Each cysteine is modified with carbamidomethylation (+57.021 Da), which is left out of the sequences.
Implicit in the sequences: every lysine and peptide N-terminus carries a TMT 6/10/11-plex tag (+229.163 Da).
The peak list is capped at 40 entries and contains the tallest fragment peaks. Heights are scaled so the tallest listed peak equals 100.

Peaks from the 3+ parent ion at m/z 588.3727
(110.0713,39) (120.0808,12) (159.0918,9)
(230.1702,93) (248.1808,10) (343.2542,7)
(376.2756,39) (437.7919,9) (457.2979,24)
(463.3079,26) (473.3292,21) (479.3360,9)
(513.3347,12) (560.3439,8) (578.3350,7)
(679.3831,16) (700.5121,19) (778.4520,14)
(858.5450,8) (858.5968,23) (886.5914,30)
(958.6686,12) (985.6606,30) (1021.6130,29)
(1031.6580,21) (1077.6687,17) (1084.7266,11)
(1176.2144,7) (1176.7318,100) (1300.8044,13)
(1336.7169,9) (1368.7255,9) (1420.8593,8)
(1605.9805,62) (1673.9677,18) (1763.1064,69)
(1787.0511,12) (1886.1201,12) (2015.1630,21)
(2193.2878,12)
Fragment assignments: 376.2756 [y1], 463.3079 [y2], 578.3350 [y3], 679.3831 [y4], 778.4520 [y5], 1420.8593 [y8], 343.2542 [b1], 700.5121 [b2], 886.5914 [b3], 985.6606 [b4], 1084.7266 [b5], 1300.8044 [b7], 858.5968 [a3], 1763.1064 [precursor], 159.0918 [immonium W], 230.1702 [intact tag]
Peptide: LKWVVTDSK
Confidence in the match: almost certain, 99%
Competing matches: nothing close
Mods: only the fixed ones | Formula: C74[13C]12H142N15[15N]3O20 | Calculated monoisotopic mass: 1762.0961 Da | Precursor mass error: +0.1 ppm | Cleavages seen: 8 of 8 | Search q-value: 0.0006 | Protein match: Disco-interacting protein 2 homolog B (DIP2B, Q9P265) | Location: 485-493 | Neutral mass: 1762.096 Da | Stretches of unproven order: none

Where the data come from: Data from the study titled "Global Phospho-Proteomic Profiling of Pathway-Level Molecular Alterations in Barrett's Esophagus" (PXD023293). This sample is of Homo sapiens origin. Recorded for this sample: material: esophageal biopsy; multiplexed: Barrett's esophagus, paired adjacent normal and non-Barrett's control biopsies. Proteins were cut into peptides with trypsin. These spectra were measured on Q Exactive HF-X. Charge deconvolution was applied to those fragments whose charge was readable.